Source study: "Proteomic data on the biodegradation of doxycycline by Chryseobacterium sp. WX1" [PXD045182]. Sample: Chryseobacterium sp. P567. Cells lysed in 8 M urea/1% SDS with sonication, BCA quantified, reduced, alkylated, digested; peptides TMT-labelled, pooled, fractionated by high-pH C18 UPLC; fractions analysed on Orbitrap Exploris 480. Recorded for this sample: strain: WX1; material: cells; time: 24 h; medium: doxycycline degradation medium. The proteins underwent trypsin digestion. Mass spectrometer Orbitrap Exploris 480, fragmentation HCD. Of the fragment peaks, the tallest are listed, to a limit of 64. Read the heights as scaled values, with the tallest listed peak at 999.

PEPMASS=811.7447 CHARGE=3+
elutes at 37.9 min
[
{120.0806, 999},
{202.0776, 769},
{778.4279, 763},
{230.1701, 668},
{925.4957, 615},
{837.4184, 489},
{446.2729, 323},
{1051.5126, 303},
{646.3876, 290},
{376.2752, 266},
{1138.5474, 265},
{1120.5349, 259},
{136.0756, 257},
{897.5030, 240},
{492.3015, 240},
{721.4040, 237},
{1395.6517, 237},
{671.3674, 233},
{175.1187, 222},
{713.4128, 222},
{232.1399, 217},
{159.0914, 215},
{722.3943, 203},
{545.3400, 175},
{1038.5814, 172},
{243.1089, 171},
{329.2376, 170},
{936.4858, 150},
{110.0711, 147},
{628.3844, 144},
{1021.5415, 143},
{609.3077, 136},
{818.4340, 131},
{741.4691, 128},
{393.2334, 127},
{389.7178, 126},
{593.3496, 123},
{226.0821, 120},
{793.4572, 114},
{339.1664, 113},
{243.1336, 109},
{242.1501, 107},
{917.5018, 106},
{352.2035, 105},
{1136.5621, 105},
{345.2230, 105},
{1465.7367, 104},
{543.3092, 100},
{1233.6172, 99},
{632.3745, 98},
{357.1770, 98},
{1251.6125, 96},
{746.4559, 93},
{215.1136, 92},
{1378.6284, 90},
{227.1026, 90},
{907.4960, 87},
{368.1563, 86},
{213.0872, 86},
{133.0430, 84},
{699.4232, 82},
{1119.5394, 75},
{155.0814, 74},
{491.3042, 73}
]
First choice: [TMT6plex]-YVTQGFIGSDDNNFTVTLGR - firm, 99%
Modifications: a TMT 6/10/11-plex tag on the N-terminus; Chemical formula: C105[13C]4H166N27[15N]O35; Mass error: -2.1 ppm; Intensity explained: 51%; Backbone bonds with an ion: 17 of 19; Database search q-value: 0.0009; Neutral mass: 2432.212 Da; Peptide ends: one end was not made by the enzyme; Order taken from the database: G8-D10
Ion assignments: Imm-F 120.08 | Imm-Y 136.08 | y1 175.12 | y2-NH3 215.11 | cleaved tag 230.17 | y2 232.14 | y3 345.22 | b1 393.23 | y4 446.27 | b2 492.30 | y5 545.34 | b3 593.35 | y6 646.39 | b4 721.40 | b5 778.43 | y7 793.46 | a6 897.50 | y8 907.50 | b6 925.50 | y9 1021.54 | b7 1038.58 | y10-NH3 1119.54 | y10 1136.56 | y13-NH3 1378.63 | y13 1395.65